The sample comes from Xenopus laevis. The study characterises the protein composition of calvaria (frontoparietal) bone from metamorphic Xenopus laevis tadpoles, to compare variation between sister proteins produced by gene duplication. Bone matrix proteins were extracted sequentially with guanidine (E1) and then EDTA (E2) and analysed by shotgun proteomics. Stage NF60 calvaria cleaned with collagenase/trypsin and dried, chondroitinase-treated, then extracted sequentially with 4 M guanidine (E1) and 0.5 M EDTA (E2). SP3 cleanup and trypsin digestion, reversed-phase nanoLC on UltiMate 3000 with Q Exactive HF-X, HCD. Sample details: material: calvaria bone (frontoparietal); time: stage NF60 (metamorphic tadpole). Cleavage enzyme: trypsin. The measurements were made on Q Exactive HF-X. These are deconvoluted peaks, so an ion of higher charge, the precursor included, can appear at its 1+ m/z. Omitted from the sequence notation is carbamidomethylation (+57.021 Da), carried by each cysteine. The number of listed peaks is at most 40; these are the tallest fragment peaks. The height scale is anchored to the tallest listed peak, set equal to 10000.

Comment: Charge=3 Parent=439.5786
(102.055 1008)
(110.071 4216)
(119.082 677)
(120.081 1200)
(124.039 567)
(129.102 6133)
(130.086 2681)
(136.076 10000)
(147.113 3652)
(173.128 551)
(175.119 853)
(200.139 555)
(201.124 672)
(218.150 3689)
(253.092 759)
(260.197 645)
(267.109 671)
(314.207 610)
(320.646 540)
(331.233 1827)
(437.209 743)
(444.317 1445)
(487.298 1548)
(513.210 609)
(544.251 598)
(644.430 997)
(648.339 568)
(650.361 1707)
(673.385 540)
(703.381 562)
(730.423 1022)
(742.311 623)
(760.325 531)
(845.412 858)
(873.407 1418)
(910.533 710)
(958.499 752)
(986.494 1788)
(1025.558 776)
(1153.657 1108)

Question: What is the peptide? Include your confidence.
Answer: YKDHESIIIAK (0.99)

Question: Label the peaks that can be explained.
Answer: 136.076 = imm(Y); 129.102 = y1-H2O; 110.071 = imm(H); 218.150 = y2; 147.113 = y1; 130.086 = y1-NH3; 331.233 = y3; 986.494 = b8; 444.317 = y4; 873.407 = b7; 1153.657 = y10; 102.055 = imm(E); 644.430 = y6; 845.412 = a7; 1025.558 = y9; 253.092 = DH internal; 958.499 = a8; 437.209 = b7²⁺; 910.533 = y8; 201.124 = y2-NH3; 267.109 = HE internal; 742.311 = b6-H2O; 314.207 = y3-NH3; 544.251 = b4; 200.139 = y2-H2O; 760.325 = b6

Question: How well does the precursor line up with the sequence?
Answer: Against the calculated m/z of 439.5785, the error is +0.3 ppm.

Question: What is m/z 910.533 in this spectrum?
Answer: The peak at m/z 910.533 is the ion y8, which here means the last 8 residues (HESIIIAK), charge 1+.

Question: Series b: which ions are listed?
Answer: b4, b6, b7 and b8.

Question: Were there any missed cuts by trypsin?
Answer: Missed sites: 1, after K2.